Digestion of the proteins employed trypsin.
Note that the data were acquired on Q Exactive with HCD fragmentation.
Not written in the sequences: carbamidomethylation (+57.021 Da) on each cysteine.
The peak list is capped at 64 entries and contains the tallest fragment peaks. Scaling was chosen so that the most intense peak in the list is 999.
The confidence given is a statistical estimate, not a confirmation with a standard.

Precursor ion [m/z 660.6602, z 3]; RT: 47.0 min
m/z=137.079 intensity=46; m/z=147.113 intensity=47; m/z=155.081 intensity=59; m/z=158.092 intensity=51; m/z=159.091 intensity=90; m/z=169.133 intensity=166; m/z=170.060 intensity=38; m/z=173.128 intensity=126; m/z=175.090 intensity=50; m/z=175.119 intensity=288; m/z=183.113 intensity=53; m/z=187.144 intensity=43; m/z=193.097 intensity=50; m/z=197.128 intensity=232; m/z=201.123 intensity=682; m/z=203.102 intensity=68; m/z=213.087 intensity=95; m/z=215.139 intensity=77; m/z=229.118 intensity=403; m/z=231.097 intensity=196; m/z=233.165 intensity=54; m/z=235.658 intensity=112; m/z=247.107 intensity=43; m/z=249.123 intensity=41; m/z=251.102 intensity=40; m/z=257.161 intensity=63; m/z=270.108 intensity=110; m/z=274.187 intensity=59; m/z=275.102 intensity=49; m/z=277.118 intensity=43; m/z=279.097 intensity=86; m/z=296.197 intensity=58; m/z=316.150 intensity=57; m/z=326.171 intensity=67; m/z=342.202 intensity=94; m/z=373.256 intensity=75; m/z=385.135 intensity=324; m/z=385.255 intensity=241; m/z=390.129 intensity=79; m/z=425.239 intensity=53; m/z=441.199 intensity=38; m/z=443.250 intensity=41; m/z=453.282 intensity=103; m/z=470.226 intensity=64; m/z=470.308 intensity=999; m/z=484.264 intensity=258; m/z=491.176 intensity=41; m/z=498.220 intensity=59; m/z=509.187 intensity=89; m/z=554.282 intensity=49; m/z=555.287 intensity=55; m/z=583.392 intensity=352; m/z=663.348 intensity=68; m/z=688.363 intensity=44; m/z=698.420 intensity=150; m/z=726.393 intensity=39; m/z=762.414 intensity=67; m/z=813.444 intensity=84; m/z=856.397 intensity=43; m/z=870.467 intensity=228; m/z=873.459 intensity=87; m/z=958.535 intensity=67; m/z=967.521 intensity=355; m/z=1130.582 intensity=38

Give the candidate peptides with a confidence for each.
DLLTEYDYPGDDIPVVR
Assignment confidence: 99%

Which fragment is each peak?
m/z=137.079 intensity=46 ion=n/a; m/z=147.113 intensity=47 ion=n/a; m/z=155.081 intensity=59 ion=int PG; m/z=158.092 intensity=51 ion=y(1)-NH3; m/z=159.091 intensity=90 ion=n/a; m/z=169.133 intensity=166 ion=int PV-CO; m/z=170.060 intensity=38 ion=n/a; m/z=173.128 intensity=126 ion=n/a; m/z=175.090 intensity=50 ion=n/a; m/z=175.119 intensity=288 ion=y(1); m/z=183.113 intensity=53 ion=n/a; m/z=187.144 intensity=43 ion=int LT-CO; m/z=193.097 intensity=50 ion=n/a; m/z=197.128 intensity=232 ion=int PV; m/z=201.123 intensity=682 ion=a(2); m/z=203.102 intensity=68 ion=int TE-CO; m/z=213.087 intensity=95 ion=int TE-H2O; m/z=215.139 intensity=77 ion=int LT; m/z=229.118 intensity=403 ion=b(2); m/z=231.097 intensity=196 ion=int TE; m/z=233.165 intensity=54 ion=n/a; m/z=235.658 intensity=112 ion=y(4)^2; m/z=247.107 intensity=43 ion=n/a; m/z=249.123 intensity=41 ion=n/a; m/z=251.102 intensity=40 ion=int YD-CO; m/z=257.161 intensity=63 ion=y(2)-NH3; m/z=270.108 intensity=110 ion=int PGD; m/z=274.187 intensity=59 ion=y(2); m/z=275.102 intensity=49 ion=n/a; m/z=277.118 intensity=43 ion=n/a; m/z=279.097 intensity=86 ion=int YD; m/z=296.197 intensity=58 ion=int PVV; m/z=316.150 intensity=57 ion=n/a; m/z=326.171 intensity=67 ion=int DIP; m/z=342.202 intensity=94 ion=b(3); m/z=373.256 intensity=75 ion=y(3); m/z=385.135 intensity=324 ion=int PGDD; m/z=385.255 intensity=241 ion=n/a; m/z=390.129 intensity=79 ion=n/a; m/z=425.239 intensity=53 ion=b(4)-H2O; m/z=441.199 intensity=38 ion=int DDIP; m/z=443.250 intensity=41 ion=b(4); m/z=453.282 intensity=103 ion=y(4)-NH3; m/z=470.226 intensity=64 ion=n/a; m/z=470.308 intensity=999 ion=y(4); m/z=484.264 intensity=258 ion=y(9)^2; m/z=491.176 intensity=41 ion=n/a; m/z=498.220 intensity=59 ion=int PGDDI; m/z=509.187 intensity=89 ion=int TEYD; m/z=554.282 intensity=49 ion=b(5)-H2O; m/z=555.287 intensity=55 ion=n/a; m/z=583.392 intensity=352 ion=y(5); m/z=663.348 intensity=68 ion=n/a; m/z=688.363 intensity=44 ion=n/a; m/z=698.420 intensity=150 ion=y(6); m/z=726.393 intensity=39 ion=n/a; m/z=762.414 intensity=67 ion=n/a; m/z=813.444 intensity=84 ion=y(7); m/z=856.397 intensity=43 ion=n/a; m/z=870.467 intensity=228 ion=y(8); m/z=873.459 intensity=87 ion=n/a; m/z=958.535 intensity=67 ion=n/a; m/z=967.521 intensity=355 ion=y(9); m/z=1130.582 intensity=38 ion=y(10)

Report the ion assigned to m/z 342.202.
That peak, m/z 342.202, is b(3): the first 3 residues (DLL), charge 1+.

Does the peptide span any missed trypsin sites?
No, none.